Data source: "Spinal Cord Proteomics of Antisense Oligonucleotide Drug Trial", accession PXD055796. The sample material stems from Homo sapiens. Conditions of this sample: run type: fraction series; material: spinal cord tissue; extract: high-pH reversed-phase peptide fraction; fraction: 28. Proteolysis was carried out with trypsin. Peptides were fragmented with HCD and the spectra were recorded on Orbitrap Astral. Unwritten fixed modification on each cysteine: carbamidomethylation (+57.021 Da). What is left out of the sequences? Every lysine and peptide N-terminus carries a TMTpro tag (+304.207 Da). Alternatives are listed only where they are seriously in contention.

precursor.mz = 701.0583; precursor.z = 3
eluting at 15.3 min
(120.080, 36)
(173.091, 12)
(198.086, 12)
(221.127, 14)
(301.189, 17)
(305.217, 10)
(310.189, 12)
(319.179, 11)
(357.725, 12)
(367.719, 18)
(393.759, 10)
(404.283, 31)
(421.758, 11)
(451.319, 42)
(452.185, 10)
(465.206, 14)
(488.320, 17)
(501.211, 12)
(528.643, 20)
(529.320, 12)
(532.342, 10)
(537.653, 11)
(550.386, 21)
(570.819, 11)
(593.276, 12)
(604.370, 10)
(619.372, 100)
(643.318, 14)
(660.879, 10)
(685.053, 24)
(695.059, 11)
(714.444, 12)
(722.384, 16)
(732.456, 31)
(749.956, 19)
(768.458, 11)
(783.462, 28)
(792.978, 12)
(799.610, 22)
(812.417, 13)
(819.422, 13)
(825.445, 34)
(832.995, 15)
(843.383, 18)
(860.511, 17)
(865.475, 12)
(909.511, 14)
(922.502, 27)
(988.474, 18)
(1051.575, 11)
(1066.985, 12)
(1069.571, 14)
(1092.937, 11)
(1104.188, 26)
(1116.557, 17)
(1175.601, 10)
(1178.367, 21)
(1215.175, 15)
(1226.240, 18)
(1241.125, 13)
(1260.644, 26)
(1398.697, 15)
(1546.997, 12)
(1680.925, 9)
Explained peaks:
488.320 → y4+
865.475 → y7+ +TFE
922.502 → y8+ +G
1069.571 → y9+ +F
404.283 → b1+ +V
532.342 → b2+ +Q
619.372 → b3+ +S
732.456 → b4+ +L
860.511 → b5+ +Q
714.444 → b4-H2O+
695.059 → precursor-H2O+++
120.080 → imm F
305.217 → whole tag
Best candidate: VQSLQATFGTFESILR
Confidence: near certain, 99%
Modified residues: only the fixed ones
Intensity explained: 29%
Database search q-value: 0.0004
Organism: Homo sapiens
Residues the ladder does not order: A6-T7, T10-E12, S13-R16